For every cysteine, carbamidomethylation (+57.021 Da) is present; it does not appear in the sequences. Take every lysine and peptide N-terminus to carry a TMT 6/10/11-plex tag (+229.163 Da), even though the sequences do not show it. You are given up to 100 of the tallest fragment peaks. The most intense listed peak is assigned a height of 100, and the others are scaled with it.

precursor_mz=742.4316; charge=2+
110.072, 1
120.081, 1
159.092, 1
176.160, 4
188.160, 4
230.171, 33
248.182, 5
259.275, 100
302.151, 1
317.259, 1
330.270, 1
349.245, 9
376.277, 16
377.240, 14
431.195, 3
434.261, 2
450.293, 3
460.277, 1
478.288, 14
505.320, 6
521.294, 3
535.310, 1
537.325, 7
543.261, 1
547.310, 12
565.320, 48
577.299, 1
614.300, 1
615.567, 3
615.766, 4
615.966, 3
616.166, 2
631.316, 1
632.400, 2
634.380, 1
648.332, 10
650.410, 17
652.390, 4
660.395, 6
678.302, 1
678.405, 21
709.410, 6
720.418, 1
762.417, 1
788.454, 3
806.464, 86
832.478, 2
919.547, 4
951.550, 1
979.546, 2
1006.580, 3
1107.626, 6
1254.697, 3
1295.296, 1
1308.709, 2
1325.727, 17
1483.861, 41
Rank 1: FTSIPGFEK, probability 0.99
Formula: C65[13C]8H112N12[15N]2O18
Explained intensity: 67%
Backbone bonds with an ion: 8 of 8
Marked peaks:
mz,ion
376.277,y1
505.320,y2
652.390,y3
709.410,y4
806.464,y5
919.547,y6
460.277,y6^2
1006.580,y7
1107.626,y8
377.240,b1
478.288,b2
565.320,b3
678.405,b4
832.478,b6
979.546,b7
634.380,y3-H2O
788.454,y5-H2O
547.310,b3-H2O
660.395,b4-H2O
349.245,a1
450.293,a2
537.325,a3
650.410,a4
951.550,a7
1483.861,precursor
302.151,internal PGF
431.195,internal PGFE
120.081,imm(F)
230.171,cleaved tag

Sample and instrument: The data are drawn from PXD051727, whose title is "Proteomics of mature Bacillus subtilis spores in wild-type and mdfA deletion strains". The origin of the sample is Bacillus subtilis PY79. Recorded for this sample: strain: PY79; material: mature spores; extract: high pH reversed-phase peptide fraction; fraction: 7. Proteolytic enzyme: trypsin. Source instrument: Orbitrap Fusion.